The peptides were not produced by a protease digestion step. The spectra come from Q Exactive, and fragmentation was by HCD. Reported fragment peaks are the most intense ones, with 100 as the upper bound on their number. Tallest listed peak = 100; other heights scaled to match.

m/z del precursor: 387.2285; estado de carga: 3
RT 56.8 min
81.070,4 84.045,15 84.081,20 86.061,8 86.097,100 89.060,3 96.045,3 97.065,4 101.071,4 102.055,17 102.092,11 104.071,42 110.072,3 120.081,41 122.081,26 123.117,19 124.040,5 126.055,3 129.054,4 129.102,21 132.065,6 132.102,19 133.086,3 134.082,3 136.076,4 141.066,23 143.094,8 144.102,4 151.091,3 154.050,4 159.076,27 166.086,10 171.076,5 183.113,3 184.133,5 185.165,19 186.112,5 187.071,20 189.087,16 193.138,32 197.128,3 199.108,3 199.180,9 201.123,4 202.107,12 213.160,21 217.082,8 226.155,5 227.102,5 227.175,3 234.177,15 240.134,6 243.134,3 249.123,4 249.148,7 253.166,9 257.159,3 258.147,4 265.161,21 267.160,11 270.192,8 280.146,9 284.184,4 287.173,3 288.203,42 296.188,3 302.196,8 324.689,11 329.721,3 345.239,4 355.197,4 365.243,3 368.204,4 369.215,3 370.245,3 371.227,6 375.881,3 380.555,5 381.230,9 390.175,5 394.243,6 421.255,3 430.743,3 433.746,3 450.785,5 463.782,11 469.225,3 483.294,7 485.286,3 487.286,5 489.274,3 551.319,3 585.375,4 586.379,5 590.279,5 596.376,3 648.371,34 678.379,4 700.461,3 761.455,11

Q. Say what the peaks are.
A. 166.086 -> y1 +F, 551.319 -> y4 +KEK, 648.371 -> y5 +P, 324.689 -> y5++, 761.455 -> y6 +I, 381.230 -> y6++, 187.071 -> b2 +GE, 267.160 -> y4-H2O++, 159.076 -> a2, 258.147 -> a3, 355.197 -> internal PKE, 483.294 -> internal PKEK, 84.045 -> imm(E-H2O), 84.081 -> imm(K-NH3), 86.097 -> imm(L/I), 102.055 -> imm(E), 120.081 -> imm(F)

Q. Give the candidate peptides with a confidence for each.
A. GEVIIPKEKF
Confidence: 99%

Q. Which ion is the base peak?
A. The signal at m/z 86.097 corresponds to imm(L/I), namely the immonium ion of leucine or isoleucine.

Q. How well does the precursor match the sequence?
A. From the calculated m/z, 387.2289, an error of -1.0 ppm follows.

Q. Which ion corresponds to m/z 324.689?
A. The annotation at m/z 324.689 is y5++, which stands for the last 5 residues (PKEKF), charge 2+.

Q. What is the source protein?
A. N-acetyllactosaminide beta-1,3-N-acetylglucosaminyltransferase 2 (B3GNT2, Q9NY97), residues 39 to 48.